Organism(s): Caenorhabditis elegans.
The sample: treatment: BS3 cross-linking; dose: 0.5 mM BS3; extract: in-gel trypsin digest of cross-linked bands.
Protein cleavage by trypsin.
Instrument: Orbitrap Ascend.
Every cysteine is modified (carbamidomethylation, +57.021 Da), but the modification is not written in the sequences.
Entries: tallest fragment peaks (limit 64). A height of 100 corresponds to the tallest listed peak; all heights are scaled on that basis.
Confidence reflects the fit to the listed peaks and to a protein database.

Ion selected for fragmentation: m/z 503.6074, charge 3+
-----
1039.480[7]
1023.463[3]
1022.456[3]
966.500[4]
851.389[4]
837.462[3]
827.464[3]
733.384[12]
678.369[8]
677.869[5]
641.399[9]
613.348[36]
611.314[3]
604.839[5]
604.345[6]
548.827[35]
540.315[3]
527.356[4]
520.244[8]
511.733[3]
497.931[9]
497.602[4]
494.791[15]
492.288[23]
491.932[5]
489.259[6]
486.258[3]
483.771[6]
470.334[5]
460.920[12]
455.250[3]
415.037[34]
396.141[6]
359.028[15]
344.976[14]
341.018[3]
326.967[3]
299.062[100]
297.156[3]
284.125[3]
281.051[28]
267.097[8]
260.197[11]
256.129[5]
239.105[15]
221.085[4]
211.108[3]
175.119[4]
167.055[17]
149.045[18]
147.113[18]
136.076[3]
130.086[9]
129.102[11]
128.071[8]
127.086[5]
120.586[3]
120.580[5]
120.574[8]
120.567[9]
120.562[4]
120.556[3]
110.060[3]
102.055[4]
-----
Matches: {"(+26)-QEEIRADNGPIIK": "70%"}
Observed mass: 1507.800 Da
Fragment ions: y11^2+ at 613.35, y10^2+ at 548.83, y9^2+ at 492.29, y1 at 147.11, y1-H2O at 129.10, y2 at 260.20, y6 at 641.40, y1-NH3 at 130.09, p-NH3^3+ at 497.93, b9^2+ at 520.24, b2-NH3 at 267.10, y12^2+ isotope at 678.37, b9 at 1039.48, y9-NH3^2+ at 483.77, b3-NH3 at 396.14, y11-H2O^2+ at 604.35, y12^2+ at 677.87, a1 at 127.09, y11-NH3^2+ at 604.84, a2 at 256.13, y4 at 470.33, y5 at 527.36, p-H2O^3+ at 497.60, b7-NH3 at 851.39, Imm-E at 102.06, b9-NH3^2+ at 511.73, y8 at 827.46, y10-NH3^2+ at 540.32, b9-NH3 isotope at 1023.46, b9-NH3 at 1022.46, b2 at 284.13